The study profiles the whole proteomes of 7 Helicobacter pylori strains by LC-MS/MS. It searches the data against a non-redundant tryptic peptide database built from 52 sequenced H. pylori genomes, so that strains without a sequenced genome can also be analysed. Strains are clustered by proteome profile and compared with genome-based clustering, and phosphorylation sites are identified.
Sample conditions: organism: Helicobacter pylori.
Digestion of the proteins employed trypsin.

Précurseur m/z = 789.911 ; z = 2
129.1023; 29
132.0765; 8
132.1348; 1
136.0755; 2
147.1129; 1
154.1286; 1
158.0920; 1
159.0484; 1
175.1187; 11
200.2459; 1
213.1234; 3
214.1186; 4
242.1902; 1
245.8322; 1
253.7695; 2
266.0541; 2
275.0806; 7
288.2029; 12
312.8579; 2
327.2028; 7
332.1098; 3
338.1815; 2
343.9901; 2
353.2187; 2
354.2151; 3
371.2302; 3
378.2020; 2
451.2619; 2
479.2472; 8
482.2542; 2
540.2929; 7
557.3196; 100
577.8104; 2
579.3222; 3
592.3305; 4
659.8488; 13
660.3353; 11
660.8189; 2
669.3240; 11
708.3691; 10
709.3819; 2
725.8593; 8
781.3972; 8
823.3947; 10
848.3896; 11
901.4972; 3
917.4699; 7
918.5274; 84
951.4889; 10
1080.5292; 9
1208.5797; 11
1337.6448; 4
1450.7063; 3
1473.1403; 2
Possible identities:
* KLEQEKDEQLYR 99%
Chemical formula: C68H111N19O24
Intensity explained: 25%
Stretches of unproven order: none
Fragment annotation: 136.08 immonium Y | 158.09 y1-NH3 | 175.12 y1 | 242.19 b2 | 338.18 y2 | 353.22 b3-H2O | 371.23 b3 | 451.26 y3 | 482.25 b4-NH3 | 579.32 y4 | 660.82 y10-NH3²⁺ | 669.32 y10²⁺ | 708.37 y5 | 725.86 y11²⁺ | 781.40 prec-NH3²⁺ | 823.39 y6 | 951.49 y7 | 1080.53 y8 | 1208.58 y9 | 1337.64 y10 | 1450.71 y11